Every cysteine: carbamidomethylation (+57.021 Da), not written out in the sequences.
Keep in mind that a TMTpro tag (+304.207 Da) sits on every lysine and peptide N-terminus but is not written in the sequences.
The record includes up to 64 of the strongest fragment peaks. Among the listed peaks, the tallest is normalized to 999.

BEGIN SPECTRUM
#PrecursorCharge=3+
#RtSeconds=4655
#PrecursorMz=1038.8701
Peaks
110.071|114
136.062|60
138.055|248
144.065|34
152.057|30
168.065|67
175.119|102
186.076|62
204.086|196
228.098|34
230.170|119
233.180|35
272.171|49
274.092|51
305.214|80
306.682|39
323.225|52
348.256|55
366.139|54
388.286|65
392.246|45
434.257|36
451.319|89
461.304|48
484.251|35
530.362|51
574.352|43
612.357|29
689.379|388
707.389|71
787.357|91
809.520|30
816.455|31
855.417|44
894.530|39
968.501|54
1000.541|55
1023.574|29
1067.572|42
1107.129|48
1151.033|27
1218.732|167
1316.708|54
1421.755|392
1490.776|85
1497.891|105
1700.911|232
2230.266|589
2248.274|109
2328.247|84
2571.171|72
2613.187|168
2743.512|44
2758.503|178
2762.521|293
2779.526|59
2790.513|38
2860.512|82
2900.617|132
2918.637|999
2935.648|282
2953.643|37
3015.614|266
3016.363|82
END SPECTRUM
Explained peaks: 175.119 y1+ | 305.214 cleaved tag | 392.246 b1+ | 574.352 b3-H3PO4+ | 689.379 b4-H3PO4+ | 707.389 b7++ | 787.357 b4+ | 894.530 y5+ | 1023.574 y6+ | 1218.732 b6-H3PO4+ | 1316.708 b6+ | 1421.755 y10+ | 1490.776 y11-H3PO4+ | 1700.911 y13-H3PO4+ | 2230.266 y15-H3PO4+ | 2328.247 y15+
Peptide call: SLS(+79.97)DPKPLS(+79.97)PTAEESAKER
Estimated probability: 0.95
Modified residues: phosphorylation on S3 and phosphorylation on S9
Formula: C110[13C]21H221N27[15N]6O48P2
Monoisotopic mass: 3113.5869 Da
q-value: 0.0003
Precursor neutral mass: 3113.588 Da

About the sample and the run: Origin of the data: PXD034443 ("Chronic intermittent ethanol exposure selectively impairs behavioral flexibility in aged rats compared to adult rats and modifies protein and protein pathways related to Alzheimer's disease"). The sample under study is from Rattus norvegicus. Recorded for this sample: material: hippocampus; time: aged (70 weeks old at start); extract: phosphopeptide enrichment; tmt mix: ethanol gavage and water gavage rats; fraction: 5. Protease used: trypsin. These spectra were measured on Q Exactive HF.